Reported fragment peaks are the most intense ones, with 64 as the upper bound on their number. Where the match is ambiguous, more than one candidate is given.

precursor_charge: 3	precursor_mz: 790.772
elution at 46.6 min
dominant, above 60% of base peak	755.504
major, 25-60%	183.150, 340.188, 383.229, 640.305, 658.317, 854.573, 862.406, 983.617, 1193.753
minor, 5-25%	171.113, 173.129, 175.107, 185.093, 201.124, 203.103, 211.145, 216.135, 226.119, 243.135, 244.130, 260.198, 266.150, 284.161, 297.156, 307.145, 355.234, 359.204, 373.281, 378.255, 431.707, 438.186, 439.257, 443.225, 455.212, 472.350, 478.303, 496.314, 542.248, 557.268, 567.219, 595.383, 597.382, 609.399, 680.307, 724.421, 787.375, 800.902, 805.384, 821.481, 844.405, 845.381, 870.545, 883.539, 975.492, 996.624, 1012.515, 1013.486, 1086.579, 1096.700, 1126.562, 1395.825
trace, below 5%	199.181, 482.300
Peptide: (cam)-VSAQNTFGISDPLEVPSVVIIK [0.70]
Measured neutral mass: 2369.294 Da
Assigned peaks: 260.198 = y2; 373.281 = y3; 472.350 = y4; 755.504 = y7; 378.255 = y7++; 854.573 = y8; 983.617 = y9; 1096.700 = y10; 1193.753 = y11; 597.382 = y11++; 1395.825 = y13; 244.130 = b2; 443.225 = b4; 557.268 = b5; 658.317 = b6; 805.384 = b7; 862.406 = b8; 975.492 = b9; 226.119 = b2-H2O; 297.156 = b3-H2O; 640.305 = b6-H2O; 787.375 = b7-H2O; 844.405 = b8-H2O; 845.381 = b8-NH3; 216.135 = a2; 171.113 = int(GI); 173.129 = int(IS-CO); 183.150 = int(PL-CO); 185.093 = int(PS); 201.124 = int(IS); 211.145 = int(PL); 243.135 = int(LE); 266.150 = int(VPS-H2O); 284.161 = int(VPS); 340.188 = int(PLE); 383.229 = int(VPSV); 439.257 = int(PLEV); 455.212 = int(DPLE); 496.314 = int(PSVVI); 609.399 = int(PSVVII)

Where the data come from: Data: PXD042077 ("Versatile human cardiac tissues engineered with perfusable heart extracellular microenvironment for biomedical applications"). Biological source: Sus scrofa domesticus. Porcine hearts decellularized and processed to ECM hydrogel; bottom-up proteomics digestion; LC-MS/MS on Q Exactive HF. Sample conditions: material: decellularized heart extracellular matrix hydrogel. The proteins underwent trypsin digestion. Instrument used: Q Exactive HF. Fragmentation used: HCD.